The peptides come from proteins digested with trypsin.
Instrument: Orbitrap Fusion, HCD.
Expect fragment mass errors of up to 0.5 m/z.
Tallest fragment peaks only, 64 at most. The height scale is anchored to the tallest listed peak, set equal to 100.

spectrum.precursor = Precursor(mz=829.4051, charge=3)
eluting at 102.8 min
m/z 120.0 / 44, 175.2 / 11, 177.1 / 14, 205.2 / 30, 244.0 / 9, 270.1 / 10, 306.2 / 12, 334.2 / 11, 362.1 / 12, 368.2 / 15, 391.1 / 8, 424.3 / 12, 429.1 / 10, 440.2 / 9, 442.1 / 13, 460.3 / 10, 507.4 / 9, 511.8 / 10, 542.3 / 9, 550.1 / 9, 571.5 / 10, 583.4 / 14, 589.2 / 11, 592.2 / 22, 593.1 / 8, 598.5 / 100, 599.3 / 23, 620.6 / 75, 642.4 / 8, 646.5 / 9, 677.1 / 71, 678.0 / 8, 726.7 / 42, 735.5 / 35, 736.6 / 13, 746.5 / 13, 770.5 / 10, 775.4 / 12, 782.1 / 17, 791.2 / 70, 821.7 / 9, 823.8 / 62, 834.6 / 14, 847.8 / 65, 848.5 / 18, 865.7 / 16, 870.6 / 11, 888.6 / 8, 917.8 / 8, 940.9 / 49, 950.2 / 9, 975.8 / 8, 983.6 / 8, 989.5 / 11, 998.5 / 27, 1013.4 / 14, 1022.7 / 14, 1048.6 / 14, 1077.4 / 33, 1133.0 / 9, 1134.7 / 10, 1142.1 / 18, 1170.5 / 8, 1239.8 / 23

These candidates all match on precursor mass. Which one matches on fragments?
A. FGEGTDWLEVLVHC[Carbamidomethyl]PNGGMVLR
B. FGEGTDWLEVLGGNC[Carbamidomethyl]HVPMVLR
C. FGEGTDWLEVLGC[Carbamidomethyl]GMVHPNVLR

The answer is FGEGTDWLEVLGC[Carbamidomethyl]GMVHPNVLR, option C. Matches among the b and y ions: 17 for A, 16 for B and 22 for C.

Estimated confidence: confident, 99%
Marked peaks: 120.0 Imm-F | 175.2 y1+ | 177.1 a2+ | 205.2 b2+ | 306.2 a3+ | 334.2 b3+ | 391.1 b4+ | 589.2 b6-H2O+ | 592.2 y10++ | 598.5 y5+ | 599.3 y5+ isotope | 620.6 y11++ | 677.1 y12++ | 726.7 y13++ | 735.5 y6+ | 736.6 y6+ isotope | 775.4 b7-H2O+ | 782.1 y14-H2O++ | 791.2 y14++ | 823.8 prec-H2O+++ | 834.6 y7+ | 847.8 y15++ | 888.6 b8-H2O+ | 940.9 y16++ | 1022.7 y9+ | 1048.6 y18++ | 1077.4 y19++ | 1134.7 b10+ | 1170.5 y21++ | 1239.8 y11+